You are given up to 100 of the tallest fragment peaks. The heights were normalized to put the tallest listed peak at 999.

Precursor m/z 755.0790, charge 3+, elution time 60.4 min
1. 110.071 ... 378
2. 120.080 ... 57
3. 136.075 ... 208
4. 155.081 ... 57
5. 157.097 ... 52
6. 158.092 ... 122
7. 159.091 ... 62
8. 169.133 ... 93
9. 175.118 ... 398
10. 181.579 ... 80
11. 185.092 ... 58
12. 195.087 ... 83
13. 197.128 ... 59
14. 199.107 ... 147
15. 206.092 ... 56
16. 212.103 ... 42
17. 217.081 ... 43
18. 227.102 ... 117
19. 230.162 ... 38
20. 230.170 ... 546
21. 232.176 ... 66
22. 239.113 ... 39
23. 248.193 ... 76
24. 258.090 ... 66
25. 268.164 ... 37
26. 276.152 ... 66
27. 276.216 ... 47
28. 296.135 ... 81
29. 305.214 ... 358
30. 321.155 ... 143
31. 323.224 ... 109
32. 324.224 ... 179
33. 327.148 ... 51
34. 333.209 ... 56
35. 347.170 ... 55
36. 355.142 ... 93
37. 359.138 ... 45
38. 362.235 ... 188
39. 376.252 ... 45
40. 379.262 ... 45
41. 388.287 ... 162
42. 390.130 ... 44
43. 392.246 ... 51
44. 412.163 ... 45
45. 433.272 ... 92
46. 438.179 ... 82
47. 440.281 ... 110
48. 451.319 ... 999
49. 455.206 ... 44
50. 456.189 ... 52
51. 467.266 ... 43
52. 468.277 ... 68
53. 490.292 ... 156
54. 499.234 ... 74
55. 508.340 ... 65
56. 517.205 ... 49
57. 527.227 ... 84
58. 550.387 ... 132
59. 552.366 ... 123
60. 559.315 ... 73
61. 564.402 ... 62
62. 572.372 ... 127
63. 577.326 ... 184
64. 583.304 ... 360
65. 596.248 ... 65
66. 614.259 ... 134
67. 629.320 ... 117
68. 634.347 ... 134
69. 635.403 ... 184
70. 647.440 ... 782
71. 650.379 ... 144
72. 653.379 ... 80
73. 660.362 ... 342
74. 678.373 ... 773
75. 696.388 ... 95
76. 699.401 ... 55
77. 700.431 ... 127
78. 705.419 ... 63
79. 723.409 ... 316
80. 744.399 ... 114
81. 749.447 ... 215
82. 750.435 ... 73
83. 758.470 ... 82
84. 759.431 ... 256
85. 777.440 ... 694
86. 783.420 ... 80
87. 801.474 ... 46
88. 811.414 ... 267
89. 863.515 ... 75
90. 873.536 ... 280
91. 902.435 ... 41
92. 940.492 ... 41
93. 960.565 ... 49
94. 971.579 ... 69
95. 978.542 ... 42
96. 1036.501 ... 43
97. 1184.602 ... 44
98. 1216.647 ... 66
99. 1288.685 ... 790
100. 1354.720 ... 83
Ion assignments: 451.319 y1+; 550.387 y2+; 647.440 y3+; 324.224 y3++; 873.536 y5+; 960.565 y6+; 362.235 b1+; 490.292 b2+; 577.326 b3+; 678.373 b4+; 777.440 b5+; 758.470 y4-H2O+; 559.315 b3-H2O+; 660.362 b4-H2O+; 759.431 b5-H2O+; 650.379 a4+; 749.447 a5+; 355.142 internal PPC[+57.0215]; 359.138 internal PC[+57.0215]T; 456.189 internal PPC[+57.0215]T; 517.205 internal PC[+57.0215]TAS; 527.227 internal PPC[+57.0215]TA; 614.259 internal PPC[+57.0215]TAS; 305.214 intact tag
Best hit: [+304.2071]-GQSTVPPC[+57.0215]TASPEPVK[+304.2071] (prob. 99%)
PTMs: a TMTpro tag on the N-terminus, carbamidomethylation on C8 and a TMTpro tag on K16 | Molecular formula: C86[13C]14H165N21[15N]4O31S | Monoisotopic mass: 2262.2175 Da | Intensity explained: 43% | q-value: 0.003 | From protein: Microtubule-associated protein 4 (Map4, P27546) | Measured neutral mass: 2262.215 Da | Residues whose order the peaks leave open: P6-A10, P12-E13

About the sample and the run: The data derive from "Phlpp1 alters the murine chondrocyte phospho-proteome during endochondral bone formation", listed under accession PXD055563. Material from Mus musculus was analysed. Conditions of this sample: material: chondrocytes; extract: total protein (unenriched); fraction: 12. The digestion used trypsin. The instrument used was Orbitrap Fusion Lumos.